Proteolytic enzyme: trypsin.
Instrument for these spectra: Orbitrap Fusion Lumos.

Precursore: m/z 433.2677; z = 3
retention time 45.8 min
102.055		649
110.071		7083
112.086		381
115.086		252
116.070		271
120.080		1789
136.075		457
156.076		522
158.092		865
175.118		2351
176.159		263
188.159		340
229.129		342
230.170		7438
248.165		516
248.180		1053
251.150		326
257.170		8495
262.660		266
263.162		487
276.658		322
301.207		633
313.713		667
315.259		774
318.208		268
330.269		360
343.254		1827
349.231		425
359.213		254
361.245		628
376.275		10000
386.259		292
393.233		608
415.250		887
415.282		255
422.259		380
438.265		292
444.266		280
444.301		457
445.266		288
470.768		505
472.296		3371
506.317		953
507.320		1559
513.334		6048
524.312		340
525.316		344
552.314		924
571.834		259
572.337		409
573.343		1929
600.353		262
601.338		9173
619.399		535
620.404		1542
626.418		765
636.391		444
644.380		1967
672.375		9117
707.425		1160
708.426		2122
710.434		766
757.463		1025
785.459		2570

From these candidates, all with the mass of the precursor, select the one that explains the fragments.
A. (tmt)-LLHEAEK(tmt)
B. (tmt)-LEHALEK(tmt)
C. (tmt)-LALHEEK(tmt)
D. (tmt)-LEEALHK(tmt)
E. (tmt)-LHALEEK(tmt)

D fits best. Matched b and y ions stand at 2 for A, 3 for B, 2 for C, 11 for D and 2 for E.

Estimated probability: 85%
Alternatives: (tmt)-IEEAIHK(tmt) - 10%
Fragment assignments for the leading candidate:
376.275,y1
513.334,y2
257.170,y2^2
626.418,y3
313.713,y3^2
349.231,y4^2
343.254,b1
472.296,b2
601.338,b3
672.375,b4
785.459,b5
315.259,a1
444.301,a2
573.343,a3
644.380,a4
757.463,a5
251.150,int. LH
102.055,imm(E)
110.071,imm(H)
230.170,intact tag